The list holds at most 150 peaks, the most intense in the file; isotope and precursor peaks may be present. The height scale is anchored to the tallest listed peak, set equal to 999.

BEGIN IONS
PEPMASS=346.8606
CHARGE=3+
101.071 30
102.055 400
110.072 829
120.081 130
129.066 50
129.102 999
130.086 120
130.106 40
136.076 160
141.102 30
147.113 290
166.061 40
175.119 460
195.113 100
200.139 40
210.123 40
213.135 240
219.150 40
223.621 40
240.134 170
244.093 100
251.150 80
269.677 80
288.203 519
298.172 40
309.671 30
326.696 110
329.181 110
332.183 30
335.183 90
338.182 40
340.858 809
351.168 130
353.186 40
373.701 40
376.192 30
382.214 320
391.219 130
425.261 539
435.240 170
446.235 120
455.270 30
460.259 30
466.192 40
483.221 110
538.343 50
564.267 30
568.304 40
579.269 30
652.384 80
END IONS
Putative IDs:
1) EKENIHLR (very high, 99%)
Modified residues: none; Molecular formula: C44H75N15O14; Precursor mass error: -1.8 ppm; Matched intensity: 62%; Backbone bonds with an ion: 7 of 7; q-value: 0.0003; From protein: ERC protein 2 (Erc2, Q6PH08); Position in protein: 350-357; Organism: Mus musculus; Neutral mass: 1037.560 Da; Order taken from the database: none
Fragment matches: 102.055 a1; 110.072 Imm-H; 175.119 y1; 213.135 y3(2+); 240.134 b2-H2O; 244.093 int(EN); 251.150 int(IH); 269.677 y4(2+); 288.203 y2; 326.696 y5(2+); 340.858 precursor-H2O(3+); 376.192 b6(2+); 382.214 y6-H2O(2+); 391.219 y6(2+); 425.261 y3; 455.270 y7(2+); 483.221 b4-H2O; 538.343 y4; 652.384 y5

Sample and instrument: Origin (species): Mus musculus. Conditions of this sample: material: brain. Proteins were digested with trypsin. Instrument for these spectra: Q Exactive.